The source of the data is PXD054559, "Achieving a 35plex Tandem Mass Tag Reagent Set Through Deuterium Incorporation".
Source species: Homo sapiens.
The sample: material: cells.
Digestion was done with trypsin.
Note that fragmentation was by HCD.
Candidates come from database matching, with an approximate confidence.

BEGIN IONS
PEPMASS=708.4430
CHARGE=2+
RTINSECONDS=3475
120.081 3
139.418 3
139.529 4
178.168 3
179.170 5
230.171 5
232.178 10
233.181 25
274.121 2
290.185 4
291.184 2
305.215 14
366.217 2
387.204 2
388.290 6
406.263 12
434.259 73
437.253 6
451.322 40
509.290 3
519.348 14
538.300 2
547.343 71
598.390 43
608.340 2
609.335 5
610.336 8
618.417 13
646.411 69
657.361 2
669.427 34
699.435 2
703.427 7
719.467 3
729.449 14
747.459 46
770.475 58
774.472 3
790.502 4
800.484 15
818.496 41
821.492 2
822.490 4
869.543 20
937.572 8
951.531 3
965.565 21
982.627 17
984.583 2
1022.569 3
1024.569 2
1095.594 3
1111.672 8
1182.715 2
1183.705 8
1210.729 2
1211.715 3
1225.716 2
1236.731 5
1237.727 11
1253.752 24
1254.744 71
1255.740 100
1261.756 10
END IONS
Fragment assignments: [(451.322, "y1"), (598.390, "y2"), (669.427, "y3"), (770.475, "y4"), (869.543, "y5"), (982.627, "y6"), (434.259, "b1"), (547.343, "b2"), (646.411, "b3"), (747.459, "b4"), (818.496, "b5"), (965.565, "b6"), (729.449, "b4-H2O"), (800.484, "b5-H2O"), (406.263, "a1"), (519.348, "a2"), (618.417, "a3"), (719.467, "a4"), (790.502, "a5"), (937.572, "a6"), (699.435, "precursor-H2O++"), (120.081, "immonium F"), (305.215, "cleaved tag")]
Candidate: (tmtpro)-ELVTAFK(tmtpro)
Match probability: 75%